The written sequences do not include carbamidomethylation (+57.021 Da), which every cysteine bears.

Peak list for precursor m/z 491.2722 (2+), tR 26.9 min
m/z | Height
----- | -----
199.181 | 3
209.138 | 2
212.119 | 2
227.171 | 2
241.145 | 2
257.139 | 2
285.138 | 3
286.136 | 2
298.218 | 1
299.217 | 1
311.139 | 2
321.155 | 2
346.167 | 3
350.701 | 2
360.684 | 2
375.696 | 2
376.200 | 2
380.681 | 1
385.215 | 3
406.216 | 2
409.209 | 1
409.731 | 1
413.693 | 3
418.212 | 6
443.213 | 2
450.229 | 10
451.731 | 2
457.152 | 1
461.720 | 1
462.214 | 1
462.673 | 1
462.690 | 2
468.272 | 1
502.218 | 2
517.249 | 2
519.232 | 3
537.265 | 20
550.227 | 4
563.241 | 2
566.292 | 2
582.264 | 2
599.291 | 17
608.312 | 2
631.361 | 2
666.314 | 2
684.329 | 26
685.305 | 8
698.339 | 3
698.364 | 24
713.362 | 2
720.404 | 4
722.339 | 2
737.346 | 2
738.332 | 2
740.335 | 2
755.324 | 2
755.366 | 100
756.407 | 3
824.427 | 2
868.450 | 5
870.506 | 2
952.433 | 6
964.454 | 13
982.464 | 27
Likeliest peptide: LIAFSSTSR - 0.99
Modifications: none
Calculated mass: 980.5291 Da
Cleavages seen: 6 of 8
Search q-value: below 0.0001
Source protein: NADH-ubiquinone oxidoreductase (CCNA_03538, A0A0H3CF78)
Precursor neutral mass: 980.530 Da
Order taken from the database: S6-T7, S8-R9
Labelled peaks: a2 (199.181), b2 (227.171), b3 (298.218), y3-NH3 (346.167), y4 (450.229), y5 (537.265), y6-H2O (666.314), y6 (684.329), b7 (720.404), y7-H2O (737.346), y7-NH3 (738.332), y7 (755.366), y8 (868.450)

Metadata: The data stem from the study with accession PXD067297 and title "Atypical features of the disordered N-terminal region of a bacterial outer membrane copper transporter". This sample is of Caulobacter vibrioides NA1000 origin. Sample details: strain: NA1000; medium: PYE. The digest was prepared with trypsin. The data come from timsTOF Pro.